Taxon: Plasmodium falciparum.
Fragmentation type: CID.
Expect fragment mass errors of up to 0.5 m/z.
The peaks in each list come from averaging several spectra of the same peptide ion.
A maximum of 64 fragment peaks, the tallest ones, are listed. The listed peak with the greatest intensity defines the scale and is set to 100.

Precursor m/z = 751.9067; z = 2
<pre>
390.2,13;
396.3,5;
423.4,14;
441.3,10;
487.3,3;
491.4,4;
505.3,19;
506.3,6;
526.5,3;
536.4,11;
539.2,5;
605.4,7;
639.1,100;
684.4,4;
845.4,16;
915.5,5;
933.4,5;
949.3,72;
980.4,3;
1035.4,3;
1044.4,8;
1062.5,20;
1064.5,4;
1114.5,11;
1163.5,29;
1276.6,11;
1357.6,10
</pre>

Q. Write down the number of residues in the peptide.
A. A total of 13 residues.

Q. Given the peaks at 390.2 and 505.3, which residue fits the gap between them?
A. Gap 115.1: aspartate (D), residue mass 115.0.

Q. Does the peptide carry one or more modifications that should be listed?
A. No reportable modification.

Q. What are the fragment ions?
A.
390.2	y3 +KDK
505.3	y4 +D
949.3	y8
1062.5	y9 +L
1163.5	y10 +T
1276.6	y11 +L
639.1	y11 2+
441.3	b4
487.3	y4-H2O
845.4	y7-NH3
1044.4	y9-H2O
423.4	b4-H2O
536.4	b5-H2O
980.4	b9-H2O
526.5	a5
506.3	y4 13C

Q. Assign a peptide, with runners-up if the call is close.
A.
#1 LLLTLSQNDDKDK [99%]

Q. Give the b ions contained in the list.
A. b4.

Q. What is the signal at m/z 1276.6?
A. The annotation at m/z 1276.6 is y11, which stands for the last 11 residues (LTLSQNDDKDK), charge 1+.

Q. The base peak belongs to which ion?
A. m/z 639.1 is assigned as y11 2+, that is, the last 11 residues (LTLSQNDDKDK), charge 2+.

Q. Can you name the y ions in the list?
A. y3, y4, y8, y9, y10 and y11.